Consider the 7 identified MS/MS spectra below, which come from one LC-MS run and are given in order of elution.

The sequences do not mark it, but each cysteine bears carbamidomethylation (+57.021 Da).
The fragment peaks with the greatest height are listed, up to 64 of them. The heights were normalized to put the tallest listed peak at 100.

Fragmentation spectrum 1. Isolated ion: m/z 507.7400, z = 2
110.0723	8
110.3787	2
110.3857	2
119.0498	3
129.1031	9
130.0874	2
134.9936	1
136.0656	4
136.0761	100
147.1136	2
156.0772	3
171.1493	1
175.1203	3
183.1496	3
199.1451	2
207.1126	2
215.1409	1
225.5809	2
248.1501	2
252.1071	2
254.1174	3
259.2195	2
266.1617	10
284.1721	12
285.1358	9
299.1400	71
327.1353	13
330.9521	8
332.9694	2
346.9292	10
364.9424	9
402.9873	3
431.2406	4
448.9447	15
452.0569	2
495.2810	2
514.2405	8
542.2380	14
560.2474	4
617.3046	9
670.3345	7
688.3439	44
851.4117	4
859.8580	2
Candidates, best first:
1) YYAGEFHK - 99%
Modifications: none | Elemental formula: C49H63N11O13 | Precursor error: +4.7 ppm | From protein: 1-phosphatidylinositol 3-phosphate 5-kinase (PIKFYVE, Q9Y2I7) | Residues: 1825-1832 | Organism: Homo sapiens
Fragment matches:
y1 +K	147.1136
y2 +H	284.1721
y3 +F	431.2406
y5 +GE	617.3046
y6 +A	688.3439
y7 +Y	851.4117
b2 +YY	327.1353
y1-H2O	129.1031
y1-NH3	130.0874
y2-H2O	266.1617
y6-H2O	670.3345
a2	299.1400
int. FH	285.1358
imm. H	110.0723
imm. Y	136.0761

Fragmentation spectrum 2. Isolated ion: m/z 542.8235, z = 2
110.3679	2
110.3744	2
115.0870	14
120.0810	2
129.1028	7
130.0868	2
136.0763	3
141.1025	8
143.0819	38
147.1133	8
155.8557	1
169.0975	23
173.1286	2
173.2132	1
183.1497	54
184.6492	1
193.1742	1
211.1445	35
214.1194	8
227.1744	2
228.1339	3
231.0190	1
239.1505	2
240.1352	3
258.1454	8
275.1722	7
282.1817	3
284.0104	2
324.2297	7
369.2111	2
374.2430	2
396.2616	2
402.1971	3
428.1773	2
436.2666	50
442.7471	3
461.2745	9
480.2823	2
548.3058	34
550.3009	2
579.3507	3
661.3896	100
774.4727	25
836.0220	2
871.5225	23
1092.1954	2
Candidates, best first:
1) AAAPIISSVQK - 99%
Modifications: none | Elemental formula: C48H85N13O15 | Precursor error: +3.4 ppm | From protein: Polyphosphoinositide phosphatase (FIG4, Q92562) | Residues: 4-14 | Organism: Homo sapiens
Fragment matches:
y1 +K	147.1133
y2 +Q	275.1722
y3 +V	374.2430
y4 +S	461.2745
y5 +S	548.3058
y6 +I	661.3896
y7 +I	774.4727
y8 +P	871.5225
y8^2	436.2666
b2 +AA	143.0819
b3 +A	214.1194
y1-H2O	129.1028
y1-NH3	130.0868
y2-NH3	258.1454
a2	115.0870
int. AP-CO	141.1025
int. AP	169.0975
int. PI-CO	183.1497
int. PI	211.1445
int. II	227.1744
int. VQ	228.1339
int. AAP	240.1352
int. API	282.1817
int. PII	324.2297
int. SSVQ	402.1971

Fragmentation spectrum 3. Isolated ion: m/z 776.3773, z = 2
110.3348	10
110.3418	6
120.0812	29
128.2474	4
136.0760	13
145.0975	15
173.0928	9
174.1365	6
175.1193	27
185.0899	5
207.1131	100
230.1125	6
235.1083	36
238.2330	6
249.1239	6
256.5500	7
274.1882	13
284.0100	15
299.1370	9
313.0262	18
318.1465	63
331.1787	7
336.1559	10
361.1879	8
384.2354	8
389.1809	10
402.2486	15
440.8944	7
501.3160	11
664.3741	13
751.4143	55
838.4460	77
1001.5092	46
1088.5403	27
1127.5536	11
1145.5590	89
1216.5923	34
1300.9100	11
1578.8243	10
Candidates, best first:
1) SFTAGSYSSYVQVR - 99%
Modifications: none | Elemental formula: C69H102N18O23 | Precursor error: +2.3 ppm | From protein: Polyphosphoinositide phosphatase (FIG4, Q92562) | Residues: 312-325 | Organism: Homo sapiens
Fragment matches:
y1 +R	175.1193
y2 +V	274.1882
y3 +Q	402.2486
y4 +V	501.3160
y5 +Y	664.3741
y6 +S	751.4143
y7 +S	838.4460
y8 +Y	1001.5092
y9 +S	1088.5403
y10 +G	1145.5590
y11 +A	1216.5923
b2 +SF	235.1083
b3 +T	336.1559
y3-H2O	384.2354
y10-H2O	1127.5536
b3-H2O	318.1465
b4-H2O	389.1809
a2	207.1131
int. TA-CO	145.0975
int. TA	173.0928
int. TAG	230.1125
int. FT	249.1239
imm. F	120.0812
imm. Y	136.0760

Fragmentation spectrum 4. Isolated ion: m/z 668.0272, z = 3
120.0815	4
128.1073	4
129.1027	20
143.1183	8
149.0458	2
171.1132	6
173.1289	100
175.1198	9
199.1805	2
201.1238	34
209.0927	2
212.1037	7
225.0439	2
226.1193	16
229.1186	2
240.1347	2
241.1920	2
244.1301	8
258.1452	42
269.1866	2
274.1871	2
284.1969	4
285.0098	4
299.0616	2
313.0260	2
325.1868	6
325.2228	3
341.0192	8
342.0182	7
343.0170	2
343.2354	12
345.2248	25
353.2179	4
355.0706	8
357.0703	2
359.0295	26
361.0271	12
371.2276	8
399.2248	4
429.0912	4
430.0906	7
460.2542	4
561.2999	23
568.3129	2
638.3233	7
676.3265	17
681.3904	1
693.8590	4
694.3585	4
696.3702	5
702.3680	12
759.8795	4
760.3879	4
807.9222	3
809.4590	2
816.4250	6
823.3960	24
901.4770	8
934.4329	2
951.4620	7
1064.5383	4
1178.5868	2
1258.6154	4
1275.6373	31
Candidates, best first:
1) SLGLIDKPNLQFDTDAVR - 99%
Modifications: none | Elemental formula: C88H144N24O29 | Precursor error: +3.3 ppm | From protein: Polyphosphoinositide phosphatase (FIG4, Q92562) | Residues: 511-528 | Organism: Homo sapiens
Fragment matches:
y1 +R	175.1198
y2 +V	274.1871
y3 +A	345.2248
y4 +D	460.2542
y5 +T	561.2999
y6 +D	676.3265
y7 +F	823.3960
y8 +Q	951.4620
y9 +L	1064.5383
y10 +N	1178.5868
y11 +P	1275.6373
y11^2	638.3233
y12^2 +K	702.3680
y13^2 +D	759.8795
y14^2 +I	816.4250
y16^2 +GL	901.4770
b2 +SL	201.1238
b3 +G	258.1452
b4 +L	371.2276
y8-NH3	934.4329
y11-NH3	1258.6154
y12-NH3^2	693.8590
b3-H2O	240.1347
b4-H2O	353.2179
a2	173.1289
a4	343.2354
int. LG-CO	143.1183
int. LG	171.1132
int. PN	212.1037
int. ID	229.1186
int. DK	244.1301
int. LGL	284.1969
int. PNL	325.1868
int. GLID	399.2248
imm. F	120.0815
y12-NH3^2 isotope	694.3585
y13^2 isotope	760.3879

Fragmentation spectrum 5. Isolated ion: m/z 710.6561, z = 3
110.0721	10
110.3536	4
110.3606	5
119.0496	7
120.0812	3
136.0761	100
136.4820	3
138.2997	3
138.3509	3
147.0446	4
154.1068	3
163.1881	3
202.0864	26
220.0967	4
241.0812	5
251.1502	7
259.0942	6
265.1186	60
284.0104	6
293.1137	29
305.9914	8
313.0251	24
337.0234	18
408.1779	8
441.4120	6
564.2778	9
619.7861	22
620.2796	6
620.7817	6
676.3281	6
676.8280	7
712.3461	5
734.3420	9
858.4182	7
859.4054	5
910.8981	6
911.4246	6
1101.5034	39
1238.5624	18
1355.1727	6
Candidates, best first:
1) YEEEIDIHNEFFRPYE - 90%
Modifications: none | Elemental formula: C98H132N22O32 | Precursor error: +4.1 ppm | From protein: Polyphosphoinositide phosphatase (FIG4, Q92562) | Residues: 667-682 | Organism: Homo sapiens
Fragment matches:
y3 +PYE	408.1779
y4 +R	564.2778
y6 +FF	858.4182
y8 +NE	1101.5034
y9 +H	1238.5624
y9^2	619.7861
y10^2 +I	676.3281
b2 +YE	293.1137
a2	265.1186
int. EE-H2O	241.0812
int. IH	251.1502
int. EE	259.0942
imm. H	110.0721
imm. F	120.0812
imm. Y	136.0761
y10^2 isotope	676.8280

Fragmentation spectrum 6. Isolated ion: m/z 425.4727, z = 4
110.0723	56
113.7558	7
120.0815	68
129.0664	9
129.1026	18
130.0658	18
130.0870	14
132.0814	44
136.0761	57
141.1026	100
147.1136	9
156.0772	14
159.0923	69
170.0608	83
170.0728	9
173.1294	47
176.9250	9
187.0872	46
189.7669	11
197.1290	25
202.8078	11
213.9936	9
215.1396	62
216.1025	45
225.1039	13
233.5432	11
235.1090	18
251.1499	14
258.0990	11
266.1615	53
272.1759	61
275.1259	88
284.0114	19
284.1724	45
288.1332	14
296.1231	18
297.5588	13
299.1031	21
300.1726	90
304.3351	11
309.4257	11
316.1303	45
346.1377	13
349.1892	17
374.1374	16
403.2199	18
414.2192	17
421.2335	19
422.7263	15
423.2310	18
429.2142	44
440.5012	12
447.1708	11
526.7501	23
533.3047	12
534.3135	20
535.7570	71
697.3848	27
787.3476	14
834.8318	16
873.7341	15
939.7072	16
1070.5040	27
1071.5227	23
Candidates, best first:
1) LWELPTDFYLHHK - 99%
Modifications: none | Elemental formula: C83H115N19O20 | Precursor error: +3.0 ppm | From protein: Polyphosphoinositide phosphatase (FIG4, Q92562) | Residues: 607-619 | Organism: Homo sapiens
Fragment matches:
y1 +K	147.1136
y2 +H	284.1724
y3 +H	421.2335
y4 +L	534.3135
y5 +Y	697.3848
y5^2	349.1892
y6^2 +F	422.7263
b2 +LW	300.1726
b3 +E	429.2142
y1-H2O	129.1026
y1-NH3	130.0870
y2-H2O	266.1615
y3-H2O	403.2199
y6-NH3^2	414.2192
a2	272.1759
imm. H	110.0723
imm. F	120.0815
imm. Y	136.0761
imm. W	159.0923

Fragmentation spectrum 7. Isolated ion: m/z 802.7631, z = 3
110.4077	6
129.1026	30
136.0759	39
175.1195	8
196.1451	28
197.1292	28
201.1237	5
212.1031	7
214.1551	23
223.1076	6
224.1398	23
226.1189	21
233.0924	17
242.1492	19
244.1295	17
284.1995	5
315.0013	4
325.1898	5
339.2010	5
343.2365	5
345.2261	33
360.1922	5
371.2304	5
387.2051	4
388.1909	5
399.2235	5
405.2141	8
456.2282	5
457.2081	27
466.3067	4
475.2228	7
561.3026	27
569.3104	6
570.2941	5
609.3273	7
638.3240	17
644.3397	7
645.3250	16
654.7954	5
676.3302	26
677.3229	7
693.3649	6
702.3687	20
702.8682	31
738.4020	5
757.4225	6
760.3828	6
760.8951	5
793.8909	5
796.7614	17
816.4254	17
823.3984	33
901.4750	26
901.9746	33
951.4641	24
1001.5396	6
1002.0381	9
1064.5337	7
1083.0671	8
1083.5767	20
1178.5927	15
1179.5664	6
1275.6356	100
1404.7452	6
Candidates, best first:
1) QLYSLGLIDKPNLQFDTDAVR - 99%
Modifications: none | Elemental formula: C108H172N28O34 | Precursor error: +3.5 ppm | From protein: Polyphosphoinositide phosphatase (FIG4, Q92562) | Residues: 508-528 | Organism: Homo sapiens
Fragment matches:
y1 +R	175.1195
y3 +AV	345.2261
y5 +TD	561.3026
y6 +D	676.3302
y7 +F	823.3984
y8 +Q	951.4641
y9 +L	1064.5337
y10 +N	1178.5927
y11 +P	1275.6356
y11^2	638.3240
y12^2 +K	702.3687
y14^2 +ID	816.4254
y16^2 +GL	901.4750
y18^2 +SL	1001.5396
y19^2 +Y	1083.0671
b2 +QL	242.1492
b3 +Y	405.2141
y12-H2O^2	693.3649
b2-H2O	224.1398
b3-H2O	387.2051
b3-NH3	388.1909
b4-NH3	475.2228
b6-H2O	644.3397
b6-NH3	645.3250
b7-H2O	757.4225
a2	214.1551
p-H2O^3	796.7614
int. SL	201.1237
int. PN	212.1031
int. DK	244.1295
int. LGL	284.1995
int. PNL	325.1898
int. SLGL	371.2304
int. GLID	399.2235
imm. Y	136.0759
y12^2 isotope	702.8682
y16^2 isotope	901.9746
y18^2 isotope	1002.0381
y19^2 isotope	1083.5767

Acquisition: The biological source of the sample is Homo sapiens. Tandem mass spectra were obtained by HCD.